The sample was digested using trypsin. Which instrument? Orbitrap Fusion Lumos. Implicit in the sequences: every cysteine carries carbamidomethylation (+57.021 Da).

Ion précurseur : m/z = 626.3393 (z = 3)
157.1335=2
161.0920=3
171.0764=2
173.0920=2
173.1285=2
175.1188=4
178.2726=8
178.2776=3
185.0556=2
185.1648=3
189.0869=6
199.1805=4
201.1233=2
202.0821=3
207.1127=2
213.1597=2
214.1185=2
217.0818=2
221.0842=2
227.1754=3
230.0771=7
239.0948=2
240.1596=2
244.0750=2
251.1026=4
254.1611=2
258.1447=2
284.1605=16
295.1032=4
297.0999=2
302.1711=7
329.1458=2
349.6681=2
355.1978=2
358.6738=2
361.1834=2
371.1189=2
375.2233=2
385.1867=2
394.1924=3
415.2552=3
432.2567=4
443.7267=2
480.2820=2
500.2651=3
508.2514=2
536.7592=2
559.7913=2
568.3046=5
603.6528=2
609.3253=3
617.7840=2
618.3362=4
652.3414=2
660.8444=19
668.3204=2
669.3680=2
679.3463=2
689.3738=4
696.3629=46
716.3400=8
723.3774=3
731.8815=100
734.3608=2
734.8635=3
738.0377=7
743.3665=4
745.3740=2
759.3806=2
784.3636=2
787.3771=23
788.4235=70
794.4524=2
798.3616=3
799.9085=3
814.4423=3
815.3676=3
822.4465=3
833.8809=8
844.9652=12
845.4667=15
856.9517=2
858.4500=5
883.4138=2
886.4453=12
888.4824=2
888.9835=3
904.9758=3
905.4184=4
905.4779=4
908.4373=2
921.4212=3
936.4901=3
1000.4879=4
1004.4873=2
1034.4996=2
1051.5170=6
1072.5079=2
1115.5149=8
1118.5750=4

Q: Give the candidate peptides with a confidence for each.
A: TSILAAANPLYGRYNPR
Conf.: secure
Runners-up: none close

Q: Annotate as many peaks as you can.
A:
ion	m/z
a_2	161.0920
b_2-H2O	171.0764
int SI-CO	173.1285
y_1	175.1188
b_2	189.0869
int IL-CO	199.1805
int SI	201.1233
int AAA	214.1185
int IL	227.1754
y_2-H2O	254.1611
b_3-H2O	284.1605
b_3	302.1711
b_4	415.2552
y_9-NH3++	559.7913
y_9++	568.3046
y_11++	660.8444
y_12++	696.3629
y_13++	731.8815
y_6-NH3	745.3740
y_14++	788.4235
y_15++	844.9652
y_15++ isotope	845.4667
y_16++	888.4824
y_16++ isotope	888.9835
y_7-NH3	908.4373
y_9-NH3	1118.5750

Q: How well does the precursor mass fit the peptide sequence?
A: The expected m/z is 626.3391, making the error +0.3 ppm.

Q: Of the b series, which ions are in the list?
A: b2, b3 and b4.